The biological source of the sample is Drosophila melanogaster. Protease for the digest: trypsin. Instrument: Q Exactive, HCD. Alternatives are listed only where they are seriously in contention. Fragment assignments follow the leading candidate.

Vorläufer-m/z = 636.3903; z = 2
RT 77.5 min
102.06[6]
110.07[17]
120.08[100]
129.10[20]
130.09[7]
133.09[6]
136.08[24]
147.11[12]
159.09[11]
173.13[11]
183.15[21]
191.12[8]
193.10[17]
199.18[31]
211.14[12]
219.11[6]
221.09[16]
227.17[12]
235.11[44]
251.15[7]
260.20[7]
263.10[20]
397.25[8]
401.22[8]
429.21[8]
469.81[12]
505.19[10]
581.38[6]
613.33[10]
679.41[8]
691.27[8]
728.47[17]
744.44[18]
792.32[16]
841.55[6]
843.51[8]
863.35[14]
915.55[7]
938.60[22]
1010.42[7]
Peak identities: 147.11 -> y_1 +K; 260.20 -> y_2 +L; 728.47 -> y_6; 841.55 -> y_7 +I; 938.60 -> y_8 +P; 469.81 -> y_8^2; 221.09 -> b_2 +GY; 129.10 -> y_1-H2O; 130.09 -> y_1-NH3; 193.10 -> a_2; 679.41 -> int. PIVQQL; 136.08 -> Imm-Y
Peptide: GYIPIVQQLLK - 0.99
PTMs: none; Calculated mass: 1270.7649 Da; Error: +0.9 ppm; Cleavages seen: 6 of 10; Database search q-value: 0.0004; Species: Drosophila melanogaster; Observed mass: 1270.766 Da; Order not shown by the fragments: G1-Y2, V6-L9